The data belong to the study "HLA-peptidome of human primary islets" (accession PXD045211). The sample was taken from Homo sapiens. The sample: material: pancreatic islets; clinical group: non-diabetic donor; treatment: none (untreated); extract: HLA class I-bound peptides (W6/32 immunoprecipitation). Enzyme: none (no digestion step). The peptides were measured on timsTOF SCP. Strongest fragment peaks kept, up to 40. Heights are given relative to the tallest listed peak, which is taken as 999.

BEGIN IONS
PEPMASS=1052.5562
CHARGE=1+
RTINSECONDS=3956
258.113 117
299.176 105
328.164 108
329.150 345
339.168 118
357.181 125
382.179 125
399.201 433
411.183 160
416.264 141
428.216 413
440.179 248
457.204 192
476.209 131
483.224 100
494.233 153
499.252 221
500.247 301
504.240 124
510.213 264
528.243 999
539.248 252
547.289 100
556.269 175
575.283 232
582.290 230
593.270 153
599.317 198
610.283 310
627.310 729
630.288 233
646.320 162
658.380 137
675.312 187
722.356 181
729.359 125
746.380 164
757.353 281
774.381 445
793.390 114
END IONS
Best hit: AQAQEVFFL
Estimated confidence: 99%
Modifications: none; Monoisotopic mass: 1051.5338 Da; Precursor error: +14.3 ppm; Explained intensity: 61%; Bonds covered: 4 of 8
Assigned peaks:
internal QAQ 328.164
internal AQE 329.150
internal QEV-H2O 339.168
internal QEV 357.181
b4-NH3 382.179
b4 399.201
internal AQEV 428.216
internal QAQE 457.204
a5 500.247
internal QEVF 504.240
b5-H2O 510.213
b5 528.243
a6 599.317
b6-NH3 610.283
b6 627.310
a7 746.380
b7-NH3 757.353
b7 774.381